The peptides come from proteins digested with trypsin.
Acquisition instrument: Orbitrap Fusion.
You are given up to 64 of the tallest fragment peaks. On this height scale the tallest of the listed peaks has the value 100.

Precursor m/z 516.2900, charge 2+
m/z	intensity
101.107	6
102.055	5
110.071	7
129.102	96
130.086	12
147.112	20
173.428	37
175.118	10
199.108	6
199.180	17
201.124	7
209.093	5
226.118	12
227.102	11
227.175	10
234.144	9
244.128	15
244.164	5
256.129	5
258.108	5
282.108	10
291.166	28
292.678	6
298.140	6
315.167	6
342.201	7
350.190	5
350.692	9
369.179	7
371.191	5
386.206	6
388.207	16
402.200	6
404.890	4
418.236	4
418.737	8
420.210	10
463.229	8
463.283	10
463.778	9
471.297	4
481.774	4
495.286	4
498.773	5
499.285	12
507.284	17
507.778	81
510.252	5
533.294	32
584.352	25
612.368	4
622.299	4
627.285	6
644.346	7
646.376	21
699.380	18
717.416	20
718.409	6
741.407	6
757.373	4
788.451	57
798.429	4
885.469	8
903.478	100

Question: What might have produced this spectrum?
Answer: KDAAILEGSK
Match probability: 0.99

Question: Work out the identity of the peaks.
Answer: 903.48: y9; 129.10: y1-H2O; 507.78: p-NH3^2; 788.45: y8; 533.29: y5; 291.17: y3; 646.38: y6; 717.42: y7; 147.11: y1; 199.18: internal IL-CO; 507.28: p-H2O^2; 244.13: b2; 130.09: y1-NH3; 226.12: b2-H2O; 499.29: b5; 227.10: b2-NH3; 420.21: y4; 227.18: internal IL; 234.14: y2; 350.69: y7-NH3^2; 885.47: b9; 369.18: b4-NH3; 386.21: b4; 315.17: b3; 402.20: y4-H2O; 298.14: b3-NH3; 741.41: b7; 101.11: a1; 258.11: internal DAA; 371.19: internal DAAI; 102.06: imm(E); 798.43: b8; 612.37: b6

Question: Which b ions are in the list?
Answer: b2, b3, b4, b5, b6, b7, b8 and b9.

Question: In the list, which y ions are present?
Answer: y1, y2, y3, y4, y5, y6, y7, y8 and y9.